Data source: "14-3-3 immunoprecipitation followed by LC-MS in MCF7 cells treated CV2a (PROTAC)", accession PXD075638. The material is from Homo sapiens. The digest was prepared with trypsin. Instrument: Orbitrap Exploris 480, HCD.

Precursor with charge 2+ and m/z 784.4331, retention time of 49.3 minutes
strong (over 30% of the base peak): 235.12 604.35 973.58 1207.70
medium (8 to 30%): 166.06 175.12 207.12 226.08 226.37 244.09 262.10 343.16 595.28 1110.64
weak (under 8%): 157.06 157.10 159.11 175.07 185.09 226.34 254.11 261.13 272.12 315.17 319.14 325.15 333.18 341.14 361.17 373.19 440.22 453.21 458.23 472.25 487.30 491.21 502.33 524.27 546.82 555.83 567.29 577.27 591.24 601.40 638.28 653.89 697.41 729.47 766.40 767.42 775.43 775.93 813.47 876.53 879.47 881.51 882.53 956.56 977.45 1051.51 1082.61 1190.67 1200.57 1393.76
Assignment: SSSVPHPFQVTLLR (99%)
Monoisotopic mass: 1566.8518 Da
Mass error: -0.1 ppm
From protein: Rho guanine nucleotide exchange factor 16 (ARHGEF16, Q5VV41)
Protein positions: 576-589
Measured neutral mass: 1566.852 Da
Marked peaks: 973.58 (y8); 1207.70 (y10); 235.12 (internal-PH); 604.35 (y10++); 244.09 (b3-H2O); 207.12 (internal-PH-CO); 343.16 (b4-H2O); 1110.64 (y9); 595.28 (b6); 175.12 (y1); 262.10 (b3); 555.83 (y9++); 567.29 (a6); 333.18 (a4); 775.93 (precursor-NH3++); 175.07 (b2); 876.53 (y7); 775.43 (precursor-H2O++); 487.30 (y8++); 546.82 (y9-H2O++); 361.17 (b4); 577.27 (b6-H2O); 729.47 (y6); 653.89 (y11++); 472.25 (internal-PFQV); 502.33 (y4); 440.22 (b5-H2O); 1393.76 (b13); 697.41 (y12++); 1190.67 (y10-NH3); 601.40 (y5); 956.56 (y8-NH3); 458.23 (b5); 373.19 (internal-PFQ); 157.06 (b2-H2O)